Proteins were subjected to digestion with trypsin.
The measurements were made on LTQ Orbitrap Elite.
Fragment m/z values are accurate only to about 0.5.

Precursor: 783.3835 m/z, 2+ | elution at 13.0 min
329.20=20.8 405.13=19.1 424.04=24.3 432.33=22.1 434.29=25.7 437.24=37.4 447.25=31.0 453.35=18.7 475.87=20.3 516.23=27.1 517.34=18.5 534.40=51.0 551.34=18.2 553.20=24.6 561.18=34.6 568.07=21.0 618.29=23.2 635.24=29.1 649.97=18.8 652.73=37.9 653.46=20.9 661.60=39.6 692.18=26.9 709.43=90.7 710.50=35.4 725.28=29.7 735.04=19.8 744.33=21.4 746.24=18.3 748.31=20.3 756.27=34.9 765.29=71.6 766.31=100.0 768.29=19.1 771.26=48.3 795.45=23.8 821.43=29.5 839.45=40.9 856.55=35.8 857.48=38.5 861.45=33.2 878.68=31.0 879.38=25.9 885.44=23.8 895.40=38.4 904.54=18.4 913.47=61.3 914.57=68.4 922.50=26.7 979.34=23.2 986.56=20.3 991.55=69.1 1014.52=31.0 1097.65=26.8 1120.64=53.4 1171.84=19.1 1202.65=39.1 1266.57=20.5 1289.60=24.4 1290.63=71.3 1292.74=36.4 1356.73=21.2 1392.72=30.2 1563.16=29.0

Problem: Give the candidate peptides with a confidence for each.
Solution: YLSSTTGFGTNYVR
Estimated probability: 99%
Alternative assignments: -

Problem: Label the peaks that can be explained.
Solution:
| m/z | ion |
|---|---|
| 437.24 | y3 |
| 551.34 | y4 |
| 635.24 | b6-H2O or y5-NH3 |
| 653.46 | b6 |
| 709.43 | y6 |
| 839.45 | b8-H2O or y7-NH3 |
| 856.55 | y7 |
| 857.48 | b8 |
| 913.47 | y8 |
| 914.57 | b9 |
| 1014.52 | y9 |
| 1097.65 | y10-H2O |
| 1202.65 | y11 |
| 1289.60 | y12 |
| 1292.74 | b12 |